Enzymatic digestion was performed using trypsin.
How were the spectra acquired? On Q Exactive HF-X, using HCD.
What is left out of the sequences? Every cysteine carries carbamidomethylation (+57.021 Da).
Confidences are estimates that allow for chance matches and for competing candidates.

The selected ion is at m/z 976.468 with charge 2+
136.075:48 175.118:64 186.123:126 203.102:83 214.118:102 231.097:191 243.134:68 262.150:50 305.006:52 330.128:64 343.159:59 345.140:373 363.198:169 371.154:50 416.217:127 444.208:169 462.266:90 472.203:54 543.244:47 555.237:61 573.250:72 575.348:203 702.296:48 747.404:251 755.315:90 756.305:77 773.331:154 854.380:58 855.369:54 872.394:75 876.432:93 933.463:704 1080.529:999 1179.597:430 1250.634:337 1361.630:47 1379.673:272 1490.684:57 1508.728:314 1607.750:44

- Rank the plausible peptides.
  TENVEEAVFGEGDLVTSR (confident)

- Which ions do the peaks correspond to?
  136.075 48 ?
175.118 64 y1
186.123 126 int(NV-CO)
203.102 83 a2
214.118 102 int(NV)
231.097 191 b2
243.134 68 ?
262.150 50 y2
305.006 52 ?
330.128 64 int(EEA)
343.159 59 int(ENV)
345.140 373 b3
363.198 169 y3
371.154 50 ?
416.217 127 ?
444.208 169 b4
462.266 90 y4
472.203 54 int(ENVE)
543.244 47 ?
555.237 61 b5-H2O
573.250 72 b5
575.348 203 y5
702.296 48 b6
747.404 251 y7
755.315 90 b7-H2O
756.305 77 b7-NH3
773.331 154 b7
854.380 58 b8-H2O
855.369 54 b8-NH3
872.394 75 b8
876.432 93 y8
933.463 704 y9
1080.529 999 y10
1179.597 430 y11
1250.634 337 y12
1361.630 47 ?
1379.673 272 y13
1490.684 57 ?
1508.728 314 y14
1607.750 44 ?

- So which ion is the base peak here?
  The identity of the m/z 1080.529 peak is y10: the last 10 residues (FGEGDLVTSR), charge 1+.

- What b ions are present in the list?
  b2, b3, b4, b5, b6, b7 and b8.

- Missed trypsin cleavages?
  There are none.

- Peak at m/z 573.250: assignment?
  The ion b5 gives the peak at m/z 573.250; it corresponds to the first 5 residues (TENVE), charge 1+.